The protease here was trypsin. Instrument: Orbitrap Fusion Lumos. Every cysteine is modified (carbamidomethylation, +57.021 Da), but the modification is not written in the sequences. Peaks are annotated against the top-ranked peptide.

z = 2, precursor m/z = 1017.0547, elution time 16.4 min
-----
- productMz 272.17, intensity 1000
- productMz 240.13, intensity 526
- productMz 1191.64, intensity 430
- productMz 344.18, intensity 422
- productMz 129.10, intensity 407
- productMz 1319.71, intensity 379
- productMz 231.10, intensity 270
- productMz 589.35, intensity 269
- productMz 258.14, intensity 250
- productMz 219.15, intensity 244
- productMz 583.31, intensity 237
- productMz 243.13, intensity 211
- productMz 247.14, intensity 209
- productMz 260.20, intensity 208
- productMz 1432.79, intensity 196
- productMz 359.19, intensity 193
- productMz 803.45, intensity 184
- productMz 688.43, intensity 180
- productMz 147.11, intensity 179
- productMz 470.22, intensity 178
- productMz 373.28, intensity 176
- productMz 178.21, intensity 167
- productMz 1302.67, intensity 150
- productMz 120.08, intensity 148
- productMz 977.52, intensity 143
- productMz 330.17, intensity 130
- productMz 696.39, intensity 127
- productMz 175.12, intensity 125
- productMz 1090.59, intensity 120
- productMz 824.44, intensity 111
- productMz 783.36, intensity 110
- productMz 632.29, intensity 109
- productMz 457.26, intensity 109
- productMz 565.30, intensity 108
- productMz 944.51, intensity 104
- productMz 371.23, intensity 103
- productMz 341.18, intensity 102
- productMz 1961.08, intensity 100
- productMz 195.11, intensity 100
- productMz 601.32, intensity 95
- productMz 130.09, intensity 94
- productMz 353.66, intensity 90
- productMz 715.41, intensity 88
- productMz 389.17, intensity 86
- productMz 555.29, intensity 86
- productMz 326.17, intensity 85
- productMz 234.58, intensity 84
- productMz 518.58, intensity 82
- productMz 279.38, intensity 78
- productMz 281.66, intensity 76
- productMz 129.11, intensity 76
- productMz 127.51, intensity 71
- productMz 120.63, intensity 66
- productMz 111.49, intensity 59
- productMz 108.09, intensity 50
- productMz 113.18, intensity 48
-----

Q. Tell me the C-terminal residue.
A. Lysine, i.e. K.

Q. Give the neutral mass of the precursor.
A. 2032.095 Da [(m/z − 1.00728) × 2].

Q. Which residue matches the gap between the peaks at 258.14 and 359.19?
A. Measured gap 101.05 versus residue mass 101.05: a match to threonine (T).

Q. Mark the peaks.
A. 147.11 is y1 +K, 260.20 is y2 +L, 373.28 is y3 +L, 589.35 is y5 +SE, 688.43 is y6 +V, 803.45 is y7 +D, 977.52 is y9 +SS, 1090.59 is y10 +L, 1191.64 is y11 +T, 1319.71 is y12 +Q, 1432.79 is y13 +L, 258.14 is b2 +EK, 359.19 is b3 +T, 601.32 is b5 +EL, 129.10 is y1-H2O, 130.09 is y1-NH3, 1302.67 is y12-NH3, 240.13 is b2-H2O, 341.18 is b3-H2O, 470.22 is b4-H2O, 583.31 is b5-H2O, 696.39 is b6-H2O, 824.44 is b7-H2O, 231.10 is int. TE, 243.13 is int. EL, 326.17 is int. TEL-H2O, 330.17 is int. SEL, 344.18 is int. TEL, 389.17 is int. SSDV, 457.26 is int. TELL

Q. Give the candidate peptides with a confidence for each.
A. {"EKTELLQTLSSDVSELLK": "confident"}

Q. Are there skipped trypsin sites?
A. 1: after K2.

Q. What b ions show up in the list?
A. b2, b3 and b5.